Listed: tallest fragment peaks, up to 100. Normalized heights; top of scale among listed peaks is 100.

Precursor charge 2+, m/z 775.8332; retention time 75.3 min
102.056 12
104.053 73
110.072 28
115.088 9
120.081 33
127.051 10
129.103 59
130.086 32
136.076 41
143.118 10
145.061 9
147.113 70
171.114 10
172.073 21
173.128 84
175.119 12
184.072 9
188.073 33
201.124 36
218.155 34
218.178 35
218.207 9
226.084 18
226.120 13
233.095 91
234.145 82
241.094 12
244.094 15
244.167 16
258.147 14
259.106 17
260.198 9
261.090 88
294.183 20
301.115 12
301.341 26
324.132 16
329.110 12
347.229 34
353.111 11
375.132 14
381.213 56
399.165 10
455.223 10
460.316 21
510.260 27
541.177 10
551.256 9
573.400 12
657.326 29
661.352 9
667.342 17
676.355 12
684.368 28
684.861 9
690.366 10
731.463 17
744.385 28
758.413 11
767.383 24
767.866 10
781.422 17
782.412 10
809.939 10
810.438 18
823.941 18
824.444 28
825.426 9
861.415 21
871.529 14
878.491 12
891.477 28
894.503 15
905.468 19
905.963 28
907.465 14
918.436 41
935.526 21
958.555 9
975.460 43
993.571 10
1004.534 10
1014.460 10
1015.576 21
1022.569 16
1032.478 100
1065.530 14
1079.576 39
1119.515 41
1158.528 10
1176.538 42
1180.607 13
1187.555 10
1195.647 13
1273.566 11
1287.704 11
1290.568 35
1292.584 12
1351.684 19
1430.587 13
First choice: MENGSGGGGFFESFK
Estimated probability: 0.99
Chemical formula: C68H95N17O23S | Calculated monoisotopic mass: 1549.6507 Da | Error: +0.7 ppm | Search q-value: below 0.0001 | Source protein: Rap1 GTPase-activating protein 1 (Rap1gap, A2ALS5) | Location: 418-432 | Precursor neutral mass: 1549.652 Da | Order not shown by the fragments: M1-E2, G9-F10
Annotated peaks: 102.06 -> Imm-E, 104.05 -> Imm-M, 120.08 -> Imm-F, 129.10 -> y1-H2O, 130.09 -> y1-NH3, 147.11 -> y1, 172.07 -> int. GGG, 233.10 -> a2, 261.09 -> b2, 294.18 -> y2, 301.12 -> int. ENG, 375.13 -> b3, 381.21 -> y3, 510.26 -> y4, 551.26 -> y11-H2O^2, 657.33 -> y5, 861.42 -> y7, 918.44 -> y8, 975.46 -> y9, 1014.46 -> y10-H2O, 1032.48 -> y10, 1119.52 -> y11, 1158.53 -> y12-H2O, 1176.54 -> y12, 1273.57 -> y13-NH3, 1290.57 -> y13

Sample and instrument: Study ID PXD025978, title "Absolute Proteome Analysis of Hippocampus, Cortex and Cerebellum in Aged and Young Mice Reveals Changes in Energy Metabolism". The sample was sourced from Mus musculus. The sample: strain: C57BL/10J; extract: SDS lysate, MED FASP LysC and trypsin digest. Proteolysis was carried out with trypsin. The measurements used Q Exactive HF as the mass spectrometer and HCD for fragmentation.